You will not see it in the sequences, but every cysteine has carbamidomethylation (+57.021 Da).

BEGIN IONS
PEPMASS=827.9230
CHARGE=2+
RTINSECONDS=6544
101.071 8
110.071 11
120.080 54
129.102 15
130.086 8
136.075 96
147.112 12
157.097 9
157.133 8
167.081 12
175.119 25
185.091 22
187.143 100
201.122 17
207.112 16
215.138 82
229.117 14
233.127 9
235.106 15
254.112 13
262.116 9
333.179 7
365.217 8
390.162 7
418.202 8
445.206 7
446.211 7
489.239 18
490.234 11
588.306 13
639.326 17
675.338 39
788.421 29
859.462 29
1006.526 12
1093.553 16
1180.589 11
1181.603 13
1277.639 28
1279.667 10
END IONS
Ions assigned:
y1 175.119
y3 418.202
y4 489.239
y5 588.306
y6 675.338
y7 788.421
y8 859.462
y9 1006.526
y10 1093.553
y11 1180.589
y12 1277.639
y12^2 639.326
b2 215.138
a2 187.143
int PS-CO 157.097
int PS-H2O 167.081
int PS 185.091
int LS 201.122
int SF-CO 207.112
int SF 235.106
imm Q 101.071
imm F 120.080
imm Y 136.075
Call: TLYPSSFALSVAQDR (confidence 99%)
Theoretical neutral mass: 1653.8362 Da
Intensity explained: 80%
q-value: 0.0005
Observed mass: 1653.831 Da

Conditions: Enzyme: trypsin. Fragmentation: HCD; instrument: Q Exactive.